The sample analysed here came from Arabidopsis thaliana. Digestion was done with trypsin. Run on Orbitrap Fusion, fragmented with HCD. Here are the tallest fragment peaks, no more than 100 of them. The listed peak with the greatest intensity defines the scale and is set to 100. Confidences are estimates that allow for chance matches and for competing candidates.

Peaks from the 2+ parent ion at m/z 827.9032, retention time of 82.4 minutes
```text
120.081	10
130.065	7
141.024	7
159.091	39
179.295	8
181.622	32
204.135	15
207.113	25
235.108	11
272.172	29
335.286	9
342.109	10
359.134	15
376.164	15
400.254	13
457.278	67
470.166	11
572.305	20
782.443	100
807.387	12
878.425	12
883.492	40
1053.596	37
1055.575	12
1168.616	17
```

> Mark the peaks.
[(204.135, "y2"), (400.254, "y4"), (457.278, "y5"), (572.305, "y6"), (782.443, "y8"), (883.492, "y9"), (1053.596, "y11"), (1168.616, "y12"), (359.134, "b3"), (470.166, "b4-NH3"), (159.091, "immonium W")]

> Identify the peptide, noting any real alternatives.
WGDQDGLTPLDGPVGK
Posterior probability: 99%

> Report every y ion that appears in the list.
y2, y4, y5, y6, y8, y9, y11 and y12.

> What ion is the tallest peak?
Ion y8 is the peak at m/z 782.443: the last 8 residues (PLDGPVGK), charge 1+.